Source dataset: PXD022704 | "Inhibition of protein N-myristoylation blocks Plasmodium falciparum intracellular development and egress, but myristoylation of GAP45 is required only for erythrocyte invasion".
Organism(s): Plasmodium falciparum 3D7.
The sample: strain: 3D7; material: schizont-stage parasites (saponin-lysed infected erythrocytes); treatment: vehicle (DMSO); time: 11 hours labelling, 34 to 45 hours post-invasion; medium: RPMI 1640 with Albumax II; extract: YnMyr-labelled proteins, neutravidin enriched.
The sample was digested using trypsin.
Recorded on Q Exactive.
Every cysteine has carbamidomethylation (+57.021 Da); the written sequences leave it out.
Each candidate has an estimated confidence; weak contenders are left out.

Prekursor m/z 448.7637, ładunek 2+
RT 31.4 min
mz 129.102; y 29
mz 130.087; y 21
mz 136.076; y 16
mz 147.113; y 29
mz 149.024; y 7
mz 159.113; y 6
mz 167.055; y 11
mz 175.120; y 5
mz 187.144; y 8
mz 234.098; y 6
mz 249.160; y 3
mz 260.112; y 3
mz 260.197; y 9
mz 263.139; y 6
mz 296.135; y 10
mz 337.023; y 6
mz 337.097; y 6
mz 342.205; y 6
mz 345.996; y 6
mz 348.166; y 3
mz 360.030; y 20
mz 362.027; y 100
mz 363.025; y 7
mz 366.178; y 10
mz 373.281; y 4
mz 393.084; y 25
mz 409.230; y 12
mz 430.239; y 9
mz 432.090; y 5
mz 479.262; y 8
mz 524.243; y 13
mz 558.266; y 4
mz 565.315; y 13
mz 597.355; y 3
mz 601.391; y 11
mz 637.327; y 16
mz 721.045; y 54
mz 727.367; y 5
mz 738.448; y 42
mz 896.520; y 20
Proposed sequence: GTHLDLLK (almost certain, 99%)
Modified residues: none
Chemical formula: C40H69N11O12
Calculated monoisotopic mass: 895.5127 Da
Matched intensity: 40%
Protein: Multidrug resistance protein 2 (PF3D7_1447900, Q8IKZ6)
Protein's organism: Plasmodium falciparum
Measured neutral mass: 895.513 Da
Peak labels: 738.448 (y6), 129.102 (y1-H2O), 147.113 (y1), 130.087 (y1-NH3), 896.520 (prec), 637.327 (b6), 524.243 (b5), 601.391 (y5), 366.178 (HLD internal), 296.135 (b3), 260.197 (y2), 479.262 (HLDL internal), 342.205 (LDL internal), 373.281 (y3)